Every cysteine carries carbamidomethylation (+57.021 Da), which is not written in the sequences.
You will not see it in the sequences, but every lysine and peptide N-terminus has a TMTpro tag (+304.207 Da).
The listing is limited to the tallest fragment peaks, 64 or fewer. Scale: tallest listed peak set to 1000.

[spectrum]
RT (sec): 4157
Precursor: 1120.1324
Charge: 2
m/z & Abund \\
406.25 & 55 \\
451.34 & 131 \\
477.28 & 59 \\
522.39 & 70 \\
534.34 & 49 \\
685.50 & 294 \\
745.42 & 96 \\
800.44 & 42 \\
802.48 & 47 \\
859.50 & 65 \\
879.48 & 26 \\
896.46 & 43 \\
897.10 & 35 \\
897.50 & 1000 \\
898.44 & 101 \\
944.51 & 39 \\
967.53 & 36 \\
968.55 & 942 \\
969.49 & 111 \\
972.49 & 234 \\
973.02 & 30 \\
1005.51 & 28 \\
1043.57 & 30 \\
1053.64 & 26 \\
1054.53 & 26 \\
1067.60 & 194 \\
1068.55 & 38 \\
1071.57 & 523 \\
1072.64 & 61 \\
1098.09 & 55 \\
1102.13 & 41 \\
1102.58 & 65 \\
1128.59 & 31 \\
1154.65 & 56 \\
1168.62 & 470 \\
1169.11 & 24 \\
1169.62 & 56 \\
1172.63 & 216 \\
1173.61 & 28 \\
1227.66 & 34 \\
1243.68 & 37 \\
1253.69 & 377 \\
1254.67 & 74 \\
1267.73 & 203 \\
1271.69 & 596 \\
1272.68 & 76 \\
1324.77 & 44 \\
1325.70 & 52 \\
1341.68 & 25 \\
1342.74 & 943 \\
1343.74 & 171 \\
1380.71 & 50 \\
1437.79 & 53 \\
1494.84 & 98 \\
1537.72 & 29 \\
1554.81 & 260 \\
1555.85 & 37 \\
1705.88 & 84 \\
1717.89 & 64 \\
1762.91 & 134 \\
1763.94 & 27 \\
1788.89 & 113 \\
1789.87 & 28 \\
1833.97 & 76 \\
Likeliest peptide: TAGPNGGLVTVAPDYAK
Match confidence: confident, 99%
Mods: only the fixed ones | Molecular formula: C88[13C]14H165N21[15N]4O30 | Precursor mass error: -0.1 ppm | Bonds covered: 15 of 16 | Source protein: N-acetylmuramoyl-L-alanine amidase (KY5_7686c, A0A291QMJ0) | Protein positions: 446-462 | Organism: Streptomyces formicae | Measured neutral mass: 2238.250 Da | Residues the ladder does not order: P4-N5
Annotated peaks: 406.25 b1 | 451.34 y1 | 477.28 b2 | 522.39 y2 | 534.34 b3 | 685.50 y3 | 745.42 b5 | 800.44 y4 | 802.48 b6 | 859.50 b7 | 879.48 y5-H2O | 897.50 y5 | 898.44 y5 isotope | 944.51 a8 | 968.55 y6 | 969.49 y6 isotope | 972.49 b8 | 1043.57 a9 | 1053.64 b9-H2O | 1054.53 b9-NH3 | 1067.60 y7 | 1068.55 y7 isotope | 1071.57 b9 | 1072.64 b9 isotope | 1154.65 b10-H2O | 1168.62 y8 | 1172.63 b10 | 1173.61 b10 isotope | 1243.68 a11 | 1253.69 b11-H2O | 1267.73 y9 | 1271.69 b11 | 1272.68 b11 isotope | 1324.77 b12-H2O | 1325.70 b12-NH3 | 1342.74 b12 | 1343.74 b12 isotope | 1380.71 y10 | 1437.79 y11 | 1494.84 y12 | 1537.72 b14-NH3 | 1554.81 b14 | 1555.85 b14 isotope | 1705.88 y14 | 1717.89 b15 | 1762.91 y15 | 1763.94 y15 isotope | 1788.89 b16 | 1789.87 b16 isotope | 1833.97 y16

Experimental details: Sample origin: Streptomyces formicae. Conditions of this sample: material: whole-cell biomass; medium: SFM agar; time: 5 days growth. Digestion of the proteins employed trypsin. The instrument was Orbitrap Eclipse, and the fragmentation method was CID. Low-resolution MS/MS; allow 0.5 m/z on fragment masses.